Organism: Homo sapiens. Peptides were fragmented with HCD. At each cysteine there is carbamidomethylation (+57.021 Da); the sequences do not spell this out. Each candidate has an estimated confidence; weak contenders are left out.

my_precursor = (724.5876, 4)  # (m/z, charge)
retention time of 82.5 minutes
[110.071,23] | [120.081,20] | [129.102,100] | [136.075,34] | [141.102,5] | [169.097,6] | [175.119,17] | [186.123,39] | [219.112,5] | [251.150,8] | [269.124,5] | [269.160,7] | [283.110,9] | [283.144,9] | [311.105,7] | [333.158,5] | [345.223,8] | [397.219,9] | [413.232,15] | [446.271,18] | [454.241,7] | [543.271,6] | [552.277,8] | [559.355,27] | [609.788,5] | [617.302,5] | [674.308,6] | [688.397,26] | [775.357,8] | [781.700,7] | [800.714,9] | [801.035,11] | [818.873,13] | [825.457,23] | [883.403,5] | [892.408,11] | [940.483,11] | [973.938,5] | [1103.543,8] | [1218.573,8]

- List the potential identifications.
  - GKM(ox)YGPGGGKYFSTTEDYDHEITGLR (prob. 99%)

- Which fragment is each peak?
  175.12 y1; 345.22 y3; 446.27 y4; 559.36 y5; 688.40 y6; 825.46 y7; 413.23 y7 2+; 940.48 y8; 1103.54 y9; 552.28 y9 2+; 1218.57 y10; 609.79 y10 2+; 674.31 y11 2+; 775.36 y13 2+; 818.87 y14 2+; 892.41 y15 2+; 973.94 y16 2+; 781.70 y21 3+; 800.71 y22 3+; 186.12 b2; 333.16 b3; 543.27 y9-H2O 2+; 883.40 y15-H2O 2+; 169.10 b2-NH3; 269.16 b3-CH4SO; 269.12 GPGG internal; 283.11 M(ox)Y-CO internal; 311.11 M(ox)Y internal; 397.22 PGGGK internal; 110.07 imm(H); 120.08 imm(F); 136.08 imm(Y)

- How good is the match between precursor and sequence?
  The deviation from the calculated m/z of 724.5868 is +1.1 ppm.